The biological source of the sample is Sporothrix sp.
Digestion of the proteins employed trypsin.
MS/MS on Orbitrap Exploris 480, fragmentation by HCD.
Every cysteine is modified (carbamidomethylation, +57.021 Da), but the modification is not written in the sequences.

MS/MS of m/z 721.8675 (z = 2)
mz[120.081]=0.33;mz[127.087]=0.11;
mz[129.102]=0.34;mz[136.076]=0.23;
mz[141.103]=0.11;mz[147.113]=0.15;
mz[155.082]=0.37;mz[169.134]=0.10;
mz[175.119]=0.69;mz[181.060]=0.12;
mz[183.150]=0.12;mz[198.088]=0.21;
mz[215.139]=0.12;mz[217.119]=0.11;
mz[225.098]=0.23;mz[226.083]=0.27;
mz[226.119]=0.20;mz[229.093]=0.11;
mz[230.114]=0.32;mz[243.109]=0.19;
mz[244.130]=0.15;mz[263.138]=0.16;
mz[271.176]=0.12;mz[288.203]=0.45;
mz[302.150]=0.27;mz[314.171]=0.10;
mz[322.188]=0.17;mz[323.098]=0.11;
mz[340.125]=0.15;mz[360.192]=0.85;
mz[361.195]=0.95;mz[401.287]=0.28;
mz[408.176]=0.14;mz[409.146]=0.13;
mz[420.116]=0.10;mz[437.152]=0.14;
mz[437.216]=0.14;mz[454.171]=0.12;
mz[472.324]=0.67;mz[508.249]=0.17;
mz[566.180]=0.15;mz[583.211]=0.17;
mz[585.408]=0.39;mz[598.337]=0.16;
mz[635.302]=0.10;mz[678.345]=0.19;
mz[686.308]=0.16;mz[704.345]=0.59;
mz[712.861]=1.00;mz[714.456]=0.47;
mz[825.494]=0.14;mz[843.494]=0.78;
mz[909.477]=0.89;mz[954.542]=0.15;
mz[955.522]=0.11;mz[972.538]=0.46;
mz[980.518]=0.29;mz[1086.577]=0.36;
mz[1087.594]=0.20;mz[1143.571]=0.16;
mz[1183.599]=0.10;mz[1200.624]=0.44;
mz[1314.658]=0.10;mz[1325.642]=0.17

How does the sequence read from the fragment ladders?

The precursor ion (m/z 721.8675, charge 2+) has a neutral mass of 1441.720 Da.

y-ion series, C-terminus onward, starting at 19.018 (water plus a proton):
y1 175.119: +156.101 = R
y2 288.203: +113.084 = L/I
y3 401.287: +113.084 = L/I
y4 472.324: +71.037 = A
y5 585.408: +113.084 = L/I
y6 714.456: +129.048 = E
y7 843.494: +129.038 = E
y8 972.538: +129.044 = E
y9 1086.577: +114.039 = N
y10 1200.624: +114.047 = N
y11 1314.658: +114.034 = N
MH+ exceeds the last y ion by 128.07, corresponding to Q

The peptide assignment is QNNNEEEIAILR, for which the calculated mass is 1441.716 Da. Caveat: nothing in these steps tells L from I.

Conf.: 99%
Fragment assignments:
y(1)	175.119
b(2)-H2O	225.098
b(2)-NH3	226.083
int NN	229.093
b(2)	243.109
y(2)-NH3	271.176
y(2)	288.203
int EIA	314.171
b(3)-NH3	340.125
y(3)	401.287
b(4)-NH3	454.171
y(4)	472.324
b(5)-NH3	583.211
y(5)	585.408
prec-H2O++	712.861
y(6)	714.456
y(7)	843.494
y(8)	972.538
y(9)	1086.577
y(10)-NH3	1183.599
y(10)	1200.624
y(11)	1314.658